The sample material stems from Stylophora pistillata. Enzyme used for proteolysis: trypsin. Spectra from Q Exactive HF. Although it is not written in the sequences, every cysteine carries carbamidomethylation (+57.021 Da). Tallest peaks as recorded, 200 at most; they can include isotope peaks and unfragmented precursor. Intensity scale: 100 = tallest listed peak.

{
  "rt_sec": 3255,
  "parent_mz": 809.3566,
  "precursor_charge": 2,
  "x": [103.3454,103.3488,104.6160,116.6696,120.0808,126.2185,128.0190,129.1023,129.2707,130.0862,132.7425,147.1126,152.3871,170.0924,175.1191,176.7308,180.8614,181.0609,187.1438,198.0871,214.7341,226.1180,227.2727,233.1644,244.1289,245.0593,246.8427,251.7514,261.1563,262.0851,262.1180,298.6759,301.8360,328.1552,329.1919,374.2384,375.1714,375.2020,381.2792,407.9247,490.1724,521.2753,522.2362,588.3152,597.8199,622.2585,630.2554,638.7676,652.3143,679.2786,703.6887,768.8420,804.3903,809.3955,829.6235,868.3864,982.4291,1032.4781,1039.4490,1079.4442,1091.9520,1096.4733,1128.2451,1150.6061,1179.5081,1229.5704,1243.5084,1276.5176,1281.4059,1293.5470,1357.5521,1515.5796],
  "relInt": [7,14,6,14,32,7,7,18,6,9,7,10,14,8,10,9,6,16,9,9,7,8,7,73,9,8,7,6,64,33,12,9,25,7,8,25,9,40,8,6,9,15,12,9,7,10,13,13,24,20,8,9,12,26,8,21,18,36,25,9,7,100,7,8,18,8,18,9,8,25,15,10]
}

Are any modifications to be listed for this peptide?
Modified: yes (oxidation on M4 and oxidation on M11).

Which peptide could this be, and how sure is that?
IFNM(+15.99)GGNSEMM(+15.99)LNK - 90% / IFNM(+15.99)GGNSEM(+15.99)MLNK - 5%
The fragments leave the site open.

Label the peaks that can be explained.
imm F (120.0808); y1-H2O+ (129.1023); y1-NH3+ (130.0862); y1+ (147.1126); a2+ (233.1644); y2-NH3+ (244.1289); b2+ (261.1563); internal-NM(+15.99) (262.0851); internal-FN (262.1180); y3+ (374.2384); internal-M(+15.99)LN (375.1714); b3+ (375.2020); y4+ (521.2753); b4+ (522.2362); y5-CH4SO+ (588.3152); y11++ (622.2585); y5+ (652.3143); y12++ (679.2786); y7-CH4SO+ (804.3903); y7+ (868.3864); y8+ (982.4291); y10-CH4SO+ (1032.4781); y9+ (1039.4490); y10+ (1096.4733); y11-CH4SO+ (1179.5081); y11+ (1243.5084); y12-CH4SO+ (1293.5470); b12+ (1357.5521)

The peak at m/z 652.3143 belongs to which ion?
The ion observed at m/z 652.3143 is y5+. It represents the last 5 residues (MMLNK), charge 1+.

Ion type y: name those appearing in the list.
y1, y3, y4, y5, y7, y8, y9, y10, y11 and y12.